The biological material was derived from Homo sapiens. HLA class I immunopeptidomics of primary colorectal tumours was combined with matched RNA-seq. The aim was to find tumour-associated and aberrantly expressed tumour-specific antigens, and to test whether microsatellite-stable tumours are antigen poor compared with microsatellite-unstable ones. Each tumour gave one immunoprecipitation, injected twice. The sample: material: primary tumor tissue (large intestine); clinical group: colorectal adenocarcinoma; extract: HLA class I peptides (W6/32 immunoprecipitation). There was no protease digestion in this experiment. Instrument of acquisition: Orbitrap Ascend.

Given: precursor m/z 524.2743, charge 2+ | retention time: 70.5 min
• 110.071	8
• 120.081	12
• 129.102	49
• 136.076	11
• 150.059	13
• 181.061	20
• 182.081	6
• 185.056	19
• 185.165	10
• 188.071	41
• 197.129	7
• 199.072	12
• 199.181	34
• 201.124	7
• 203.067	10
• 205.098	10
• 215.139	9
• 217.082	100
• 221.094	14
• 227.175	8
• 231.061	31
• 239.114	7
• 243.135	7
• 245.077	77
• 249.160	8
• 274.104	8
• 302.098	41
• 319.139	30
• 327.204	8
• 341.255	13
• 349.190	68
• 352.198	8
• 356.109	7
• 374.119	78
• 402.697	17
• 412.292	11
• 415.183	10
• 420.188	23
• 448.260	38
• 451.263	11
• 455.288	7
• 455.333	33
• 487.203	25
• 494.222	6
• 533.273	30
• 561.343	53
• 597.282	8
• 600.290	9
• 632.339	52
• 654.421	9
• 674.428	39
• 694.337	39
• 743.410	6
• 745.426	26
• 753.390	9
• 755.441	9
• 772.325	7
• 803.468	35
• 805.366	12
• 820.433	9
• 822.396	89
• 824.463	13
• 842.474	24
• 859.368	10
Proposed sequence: DEEIIVKAM
Reliability: confident
PTMs: none
Chemical formula: C45H78N10O16S
Monoisotopic mass: 1046.5318 Da
From protein: Vacuolar fusion protein CCZ1 homolog (CCZ1, P86791)
Measured neutral mass: 1046.534 Da
Stretches of unproven order: D1-E2
Peak labels: y1 150.059 | a2 217.082 | y2 221.094 | b2 245.077 | int IVK 341.255 | y3 349.190 | b3-H2O 356.109 | b3 374.119 | int IVKA 412.292 | y4 448.260 | int EIIV 455.288 | b4 487.203 | y5 561.343 | b5 600.290 | y6 674.428 | y7 803.468
Likely interfering peptide: DDALVITHY (2+), giving y1 182.081 | b2 231.061 | b3 302.098 | y2 319.139 | b4 415.183 | y3 420.188 | y4 533.273 | y5 632.339 | y6 745.426